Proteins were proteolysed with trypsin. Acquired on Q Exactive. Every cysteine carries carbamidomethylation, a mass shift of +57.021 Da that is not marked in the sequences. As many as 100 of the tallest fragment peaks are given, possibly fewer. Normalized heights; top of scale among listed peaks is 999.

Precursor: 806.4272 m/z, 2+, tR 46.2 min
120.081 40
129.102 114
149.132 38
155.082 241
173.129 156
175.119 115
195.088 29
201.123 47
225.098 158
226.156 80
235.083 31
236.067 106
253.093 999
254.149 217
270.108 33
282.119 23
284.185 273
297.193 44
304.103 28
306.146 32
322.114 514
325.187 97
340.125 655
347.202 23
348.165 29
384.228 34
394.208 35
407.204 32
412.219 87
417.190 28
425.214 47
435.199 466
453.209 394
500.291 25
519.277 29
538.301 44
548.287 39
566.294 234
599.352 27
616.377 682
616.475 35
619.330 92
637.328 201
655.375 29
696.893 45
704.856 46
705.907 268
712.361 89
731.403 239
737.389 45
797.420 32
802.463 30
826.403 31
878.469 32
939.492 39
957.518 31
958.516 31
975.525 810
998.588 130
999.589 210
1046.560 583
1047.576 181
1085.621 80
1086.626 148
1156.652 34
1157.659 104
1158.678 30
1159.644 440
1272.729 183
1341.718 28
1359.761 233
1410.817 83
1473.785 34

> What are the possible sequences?
DHSIIAPFDGVITAR
P(correct): 99%

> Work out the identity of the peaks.
y1 +R 175.12, y3 +TA 347.20, y6 +GVI 616.38, y7 +D 731.40, y8 +F 878.47, y9 +P 975.53, y10 +A 1046.56, y11 +I 1159.64, y12 +I 1272.73, y13 +S 1359.76, b2 +DH 253.09, b3 +S 340.13, b4 +I 453.21, b5 +I 566.29, b6 +A 637.33, y6-NH3 599.35, y9-H2O 957.52, b2-H2O 235.08, b3-H2O 322.11, b4-H2O 435.20, b5-H2O 548.29, a2 225.10, a4 425.21, a5 538.30, precursor-H2O++ 797.42, internal SI-CO 173.13, internal SI 201.12, immonium F 120.08, y9-H2O M+1 958.52

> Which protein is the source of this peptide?
Efflux transporter, RND family, MFP subunit (MXAN_2968, Q1D846), residues 180 to 194.

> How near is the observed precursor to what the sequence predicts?
Calculation gives m/z 806.4281, hence an error of -1.1 ppm.